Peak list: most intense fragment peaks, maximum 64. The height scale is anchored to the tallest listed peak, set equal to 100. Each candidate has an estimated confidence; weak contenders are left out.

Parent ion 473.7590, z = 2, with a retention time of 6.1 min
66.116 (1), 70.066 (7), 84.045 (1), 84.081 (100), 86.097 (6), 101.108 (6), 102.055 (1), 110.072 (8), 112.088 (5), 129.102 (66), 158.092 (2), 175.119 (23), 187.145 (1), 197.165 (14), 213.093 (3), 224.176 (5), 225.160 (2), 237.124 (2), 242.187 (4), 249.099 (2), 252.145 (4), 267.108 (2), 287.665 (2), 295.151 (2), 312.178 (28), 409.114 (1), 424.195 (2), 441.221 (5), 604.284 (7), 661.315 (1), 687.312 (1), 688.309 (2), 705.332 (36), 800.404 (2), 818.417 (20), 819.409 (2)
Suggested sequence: KLTYEHR
ID confidence: 50%
Other candidates: KITYEHR 50%
Observed mass: 945.503 Da
Fragment ions, taking the likeliest candidate: 84.081 -> Imm-K-NH3 | 705.332 -> y5 | 312.178 -> y2 | 175.119 -> y1 | 818.417 -> y6 | 110.072 -> Imm-H | 604.284 -> y4 | 86.097 -> Imm-L/I | 101.108 -> a1 | 112.088 -> Imm-R-NH3 | 224.176 -> b2-H2O | 441.221 -> y3 | 242.187 -> b2 | 225.160 -> b2-NH3 | 424.195 -> y3-NH3 | 800.404 -> y6-H2O | 158.092 -> y1-NH3 | 249.099 -> int EH-H2O | 295.151 -> y2-NH3 | 688.309 -> y5-NH3 | 267.108 -> int EH | 84.045 -> Imm-E-H2O | 102.055 -> Imm-E

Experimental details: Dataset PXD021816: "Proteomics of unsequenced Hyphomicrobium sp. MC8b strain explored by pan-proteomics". The specimen is from Hyphomicrobium sp. MC8b. The sample: strain: MC8b; material: cells; medium: mineral minimal medium; time: exponential phase; genome: PRJEB40967. Proteins were proteolysed with trypsin. Instrument for these spectra: Q Exactive HF.